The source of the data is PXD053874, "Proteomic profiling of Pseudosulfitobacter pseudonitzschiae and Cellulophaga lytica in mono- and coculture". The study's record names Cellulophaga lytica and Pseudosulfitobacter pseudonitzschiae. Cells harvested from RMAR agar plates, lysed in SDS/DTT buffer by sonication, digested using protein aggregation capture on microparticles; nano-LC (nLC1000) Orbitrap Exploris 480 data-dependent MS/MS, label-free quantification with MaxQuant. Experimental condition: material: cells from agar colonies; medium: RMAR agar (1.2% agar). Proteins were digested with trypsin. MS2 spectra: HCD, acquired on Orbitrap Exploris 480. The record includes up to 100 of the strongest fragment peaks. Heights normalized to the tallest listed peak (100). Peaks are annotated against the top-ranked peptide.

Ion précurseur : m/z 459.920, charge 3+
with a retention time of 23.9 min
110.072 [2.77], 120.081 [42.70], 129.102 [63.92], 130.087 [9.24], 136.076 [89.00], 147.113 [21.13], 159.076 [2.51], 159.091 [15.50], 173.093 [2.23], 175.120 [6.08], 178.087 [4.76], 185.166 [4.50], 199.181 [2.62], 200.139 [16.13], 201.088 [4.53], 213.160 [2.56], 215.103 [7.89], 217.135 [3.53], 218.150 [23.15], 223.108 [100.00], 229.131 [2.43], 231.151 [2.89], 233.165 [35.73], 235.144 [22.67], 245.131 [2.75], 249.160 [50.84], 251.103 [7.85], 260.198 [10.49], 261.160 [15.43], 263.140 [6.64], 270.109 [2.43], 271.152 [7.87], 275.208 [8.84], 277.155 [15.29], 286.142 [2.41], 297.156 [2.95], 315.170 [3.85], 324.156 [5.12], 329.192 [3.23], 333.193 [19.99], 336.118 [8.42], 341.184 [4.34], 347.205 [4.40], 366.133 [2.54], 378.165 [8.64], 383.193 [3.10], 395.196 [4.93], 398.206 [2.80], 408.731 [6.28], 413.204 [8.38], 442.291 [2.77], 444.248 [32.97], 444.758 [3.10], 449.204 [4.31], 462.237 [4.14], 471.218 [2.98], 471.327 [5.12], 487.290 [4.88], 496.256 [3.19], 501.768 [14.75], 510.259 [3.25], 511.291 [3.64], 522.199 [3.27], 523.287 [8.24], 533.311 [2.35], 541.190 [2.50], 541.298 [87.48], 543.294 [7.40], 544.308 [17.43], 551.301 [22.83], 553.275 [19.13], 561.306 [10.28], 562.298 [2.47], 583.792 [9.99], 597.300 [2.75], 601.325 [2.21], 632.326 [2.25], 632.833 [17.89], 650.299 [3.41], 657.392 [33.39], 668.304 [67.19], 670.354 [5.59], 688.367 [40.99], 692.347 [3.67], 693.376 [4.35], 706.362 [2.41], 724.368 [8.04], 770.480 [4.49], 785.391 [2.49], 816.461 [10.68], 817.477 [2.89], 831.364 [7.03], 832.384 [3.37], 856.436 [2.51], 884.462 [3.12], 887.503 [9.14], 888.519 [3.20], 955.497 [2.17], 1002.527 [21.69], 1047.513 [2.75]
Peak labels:
147.113: y1
218.150: y2
444.248: y4
541.298: y5
271.152: y5++
688.367: y6
816.461: y7
408.731: y7++
887.503: y8
1002.527: y9
501.768: y9++
551.301: y10++
632.833: y11++
277.155: b2
129.102: y1-H2O
130.087: y1-NH3
200.139: y2-H2O
523.287: y5-H2O
670.354: y6-H2O
249.160: a2
173.093: int EA-CO
201.088: int EA
215.103: int VD
217.135: int FP-CO
235.144: int YV-CO
245.131: int FP
263.140: int YV
286.142: int VDA
324.156: int PPE
347.205: int AKF
378.165: int YVD
395.196: int PPEA
449.204: int YVDA
462.237: int DAKF
120.081: immonium F
136.076: immonium Y
ID: LYVDAKFPPEAK (confidence 99%)
Chemical formula: C66H100N14O18
Explained intensity: 56%
Cleavages seen: 10 of 11
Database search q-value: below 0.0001
Neutral mass: 1376.738 Da